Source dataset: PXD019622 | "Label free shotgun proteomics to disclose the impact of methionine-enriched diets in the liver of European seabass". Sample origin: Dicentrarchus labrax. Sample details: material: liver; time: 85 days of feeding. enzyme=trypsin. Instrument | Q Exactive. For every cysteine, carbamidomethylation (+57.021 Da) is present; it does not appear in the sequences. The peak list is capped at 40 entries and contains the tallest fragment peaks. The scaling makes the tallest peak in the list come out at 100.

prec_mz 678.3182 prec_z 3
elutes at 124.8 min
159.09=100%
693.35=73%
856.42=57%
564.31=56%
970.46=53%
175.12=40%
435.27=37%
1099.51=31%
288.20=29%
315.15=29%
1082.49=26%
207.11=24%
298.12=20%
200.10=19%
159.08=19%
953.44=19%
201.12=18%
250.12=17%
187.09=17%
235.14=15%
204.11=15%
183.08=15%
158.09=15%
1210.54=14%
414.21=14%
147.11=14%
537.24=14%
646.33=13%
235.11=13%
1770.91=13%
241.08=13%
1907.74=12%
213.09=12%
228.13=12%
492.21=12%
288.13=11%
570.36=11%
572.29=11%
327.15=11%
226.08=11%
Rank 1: GTWQVYAQENYEEFLR - 99%
Elemental formula: C93H129N23O29
Mass error: +0.1 ppm
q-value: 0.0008
Precursor neutral mass: 2031.933 Da
Peaks accounted for:
175.12 → y1 +R
288.20 → y2 +L
435.27 → y3 +F
564.31 → y4 +E
693.35 → y5 +E
856.42 → y6 +Y
970.46 → y7 +N
1099.51 → y8 +E
159.08 → b2 +GT
572.29 → b5 +WQV
158.09 → y1-NH3
953.44 → y7-NH3
1082.49 → y8-NH3
1210.54 → y9-NH3
327.15 → b3-H2O
200.10 → int(AQ)
207.11 → int(YA-CO)
228.13 → int(QV)
235.11 → int(YA)
288.13 → int(TW)
315.15 → int(WQ)
414.21 → int(WQV)
492.21 → int(YAQE)
159.09 → imm W